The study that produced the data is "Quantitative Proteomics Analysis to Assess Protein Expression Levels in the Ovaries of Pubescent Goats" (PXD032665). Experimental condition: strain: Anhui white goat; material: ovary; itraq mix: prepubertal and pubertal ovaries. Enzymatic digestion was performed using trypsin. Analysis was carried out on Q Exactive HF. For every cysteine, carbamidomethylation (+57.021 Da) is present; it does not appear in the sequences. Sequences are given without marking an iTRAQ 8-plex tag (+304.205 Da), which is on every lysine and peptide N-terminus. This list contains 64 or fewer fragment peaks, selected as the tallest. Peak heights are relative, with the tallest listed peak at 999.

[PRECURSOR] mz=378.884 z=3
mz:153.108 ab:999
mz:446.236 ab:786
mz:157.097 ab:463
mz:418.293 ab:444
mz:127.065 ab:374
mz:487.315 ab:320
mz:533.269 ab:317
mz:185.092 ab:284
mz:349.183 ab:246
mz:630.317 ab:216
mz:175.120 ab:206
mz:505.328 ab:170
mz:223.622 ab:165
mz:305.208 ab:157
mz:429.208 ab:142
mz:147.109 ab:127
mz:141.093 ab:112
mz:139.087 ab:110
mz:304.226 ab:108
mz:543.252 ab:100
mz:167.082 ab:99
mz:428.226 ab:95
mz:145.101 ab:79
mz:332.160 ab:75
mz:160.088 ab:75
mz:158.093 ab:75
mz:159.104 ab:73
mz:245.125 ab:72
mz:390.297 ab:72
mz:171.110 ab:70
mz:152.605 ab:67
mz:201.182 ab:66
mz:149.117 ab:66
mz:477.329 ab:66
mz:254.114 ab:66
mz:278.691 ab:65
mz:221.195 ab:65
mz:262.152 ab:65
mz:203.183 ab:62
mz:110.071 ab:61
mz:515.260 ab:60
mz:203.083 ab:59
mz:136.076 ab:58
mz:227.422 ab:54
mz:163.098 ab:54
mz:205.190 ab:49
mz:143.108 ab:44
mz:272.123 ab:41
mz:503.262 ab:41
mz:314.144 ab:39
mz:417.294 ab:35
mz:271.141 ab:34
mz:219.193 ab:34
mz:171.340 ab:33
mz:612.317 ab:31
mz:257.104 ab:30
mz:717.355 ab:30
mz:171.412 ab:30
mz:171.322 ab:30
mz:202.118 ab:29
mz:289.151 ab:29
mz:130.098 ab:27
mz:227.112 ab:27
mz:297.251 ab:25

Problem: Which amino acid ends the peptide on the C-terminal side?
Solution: R = arginine.

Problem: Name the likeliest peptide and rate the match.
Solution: LSPSPSSR, confident

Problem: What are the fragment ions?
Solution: 157.097 [int(SP-CO)], 158.093 [y1-NH3], 167.082 [int(SP-H2O)], 175.120 [y1], 185.092 [int(SP)], 223.622 [y4^2+], 245.125 [y2-NH3], 254.114 [int(SPS-H2O)], 262.152 [y2], 272.123 [int(SPS)], 332.160 [y3-NH3], 349.183 [y3], 390.297 [a1], 418.293 [b1], 428.226 [y4-H2O], 429.208 [y4-NH3], 446.236 [y4], 477.329 [a2], 487.315 [b2-H2O], 505.328 [b2], 515.260 [y5-H2O], 533.269 [y5], 612.317 [y6-H2O], 630.317 [y6], 717.355 [y7]

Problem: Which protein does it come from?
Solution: Lamin B1 (A0A8C2PHM6), residues 437 to 444 (other genes whose proteins hold it: 3).